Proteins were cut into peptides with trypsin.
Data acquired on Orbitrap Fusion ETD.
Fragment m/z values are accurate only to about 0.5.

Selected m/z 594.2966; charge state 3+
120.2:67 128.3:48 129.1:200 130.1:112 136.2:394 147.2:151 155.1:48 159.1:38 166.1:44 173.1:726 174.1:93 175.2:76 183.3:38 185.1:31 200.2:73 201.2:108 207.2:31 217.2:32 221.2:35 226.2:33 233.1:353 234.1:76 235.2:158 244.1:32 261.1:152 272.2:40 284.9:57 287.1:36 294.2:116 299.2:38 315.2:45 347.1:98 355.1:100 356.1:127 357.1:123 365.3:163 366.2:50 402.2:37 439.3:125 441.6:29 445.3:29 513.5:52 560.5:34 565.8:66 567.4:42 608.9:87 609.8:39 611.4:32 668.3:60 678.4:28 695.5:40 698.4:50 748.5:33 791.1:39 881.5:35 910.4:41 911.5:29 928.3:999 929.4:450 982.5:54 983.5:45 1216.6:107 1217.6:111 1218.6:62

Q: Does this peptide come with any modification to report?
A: The answer is no.

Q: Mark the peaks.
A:
mz,ion
147.2,y1 +K
294.2,y2 +F
365.3,y3 +A
567.4,y5 +SD
695.5,y6 +Q
881.5,y7 +W
982.5,y8 +T
560.5,y9²⁺ +H
1216.6,y10 +P
608.9,y10²⁺
791.1,y13²⁺ +NIH
201.2,b2 +TV
315.2,b3 +N
129.1,y1-H2O
347.1,y3-H2O
678.4,y6-NH3
173.1,a2
287.1,a3
120.2,F immonium
159.1,W immonium
366.2,y3 13C

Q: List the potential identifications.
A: TVNIHPHTWQSDAFK 99%

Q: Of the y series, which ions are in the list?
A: y1, y2, y3, y5, y6, y7, y8, y9, y10 and y13.

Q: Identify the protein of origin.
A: Lipoprotein (NU08_3932, A0A444VUB9, Flavobacterium anhuiense), residues 454 to 468; number of other genes with the same peptide: 2.

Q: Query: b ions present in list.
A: b2 and b3.